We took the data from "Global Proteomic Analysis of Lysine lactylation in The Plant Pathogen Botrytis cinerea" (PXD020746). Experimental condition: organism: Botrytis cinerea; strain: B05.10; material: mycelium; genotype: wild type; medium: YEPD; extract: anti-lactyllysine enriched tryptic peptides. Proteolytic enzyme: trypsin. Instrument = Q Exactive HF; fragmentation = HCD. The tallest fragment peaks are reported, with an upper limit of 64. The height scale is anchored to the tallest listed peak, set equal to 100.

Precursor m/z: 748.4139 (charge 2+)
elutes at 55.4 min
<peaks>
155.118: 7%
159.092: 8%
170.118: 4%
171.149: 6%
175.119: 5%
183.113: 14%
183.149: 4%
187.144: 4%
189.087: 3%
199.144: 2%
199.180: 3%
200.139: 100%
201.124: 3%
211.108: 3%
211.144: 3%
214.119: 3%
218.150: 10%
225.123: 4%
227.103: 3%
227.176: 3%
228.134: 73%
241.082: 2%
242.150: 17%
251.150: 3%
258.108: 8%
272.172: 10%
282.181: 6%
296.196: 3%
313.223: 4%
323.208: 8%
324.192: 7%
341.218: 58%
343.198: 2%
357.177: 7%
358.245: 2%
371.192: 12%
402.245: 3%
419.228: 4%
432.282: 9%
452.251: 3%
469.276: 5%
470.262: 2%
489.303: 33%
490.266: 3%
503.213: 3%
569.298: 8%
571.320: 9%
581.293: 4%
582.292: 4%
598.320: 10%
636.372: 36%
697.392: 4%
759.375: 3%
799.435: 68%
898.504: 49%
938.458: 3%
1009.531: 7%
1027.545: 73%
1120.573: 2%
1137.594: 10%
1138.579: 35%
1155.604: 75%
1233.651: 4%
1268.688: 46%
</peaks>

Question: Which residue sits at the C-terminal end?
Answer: That is lysine (K).

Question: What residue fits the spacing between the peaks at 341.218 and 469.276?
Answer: The gap comes to 128.058. The residue that fits is glutamine (Q), residue mass 128.059.

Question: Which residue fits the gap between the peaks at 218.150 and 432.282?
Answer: The separation is 214.132, consistent with lysine (K) with hydroxyisobutyrylation at residue mass 214.132.

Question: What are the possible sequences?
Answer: NLLQEVYFGK[hydroxyisobutyryl]AK
Confidence: good
Other candidates: none

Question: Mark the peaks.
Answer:
| m/z | ion |
|---|---|
| 218.150 | y(2) |
| 432.282 | y(3) |
| 489.303 | y(4) |
| 636.372 | y(5) |
| 799.435 | y(6) |
| 898.504 | y(7) |
| 1027.545 | y(8) |
| 1155.604 | y(9) |
| 1268.688 | y(10) |
| 228.134 | b(2) |
| 341.218 | b(3) |
| 469.276 | b(4) |
| 598.320 | b(5) |
| 697.392 | b(6) |
| 201.124 | y(2)-NH3 |
| 1009.531 | y(8)-H2O |
| 1137.594 | y(9)-H2O |
| 1138.579 | y(9)-NH3 |
| 569.298 | y(9)-H2O^2 |
| 211.108 | b(2)-NH3 |
| 323.208 | b(3)-H2O |
| 324.192 | b(3)-NH3 |
| 452.251 | b(4)-NH3 |
| 581.293 | b(5)-NH3 |
| 200.139 | a(2) |
| 313.223 | a(3) |
| 199.180 | internal LL-CO |
| 227.176 | internal LL |
| 242.150 | internal LQ |
| 258.108 | internal QE |
| 343.198 | internal GK[hydroxyisobutyryl]A |
| 357.177 | internal QEV |
| 371.192 | internal LQE |
| 419.228 | internal FGK[hydroxyisobutyryl] |
| 470.262 | internal LQEV |
| 490.266 | internal FGK[hydroxyisobutyryl]A |
| 582.292 | internal YFGK[hydroxyisobutyryl] |

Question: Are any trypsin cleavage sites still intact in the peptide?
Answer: No missed cleavages.

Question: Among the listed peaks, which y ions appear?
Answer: y2, y3, y4, y5, y6, y7, y8, y9 and y10.

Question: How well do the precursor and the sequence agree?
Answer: Calculation gives m/z 748.4114, hence an error of +3.4 ppm.

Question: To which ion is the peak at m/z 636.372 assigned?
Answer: At m/z 636.372 the ion is y(5), which denotes the last 5 residues (FGKAK), charge 1+.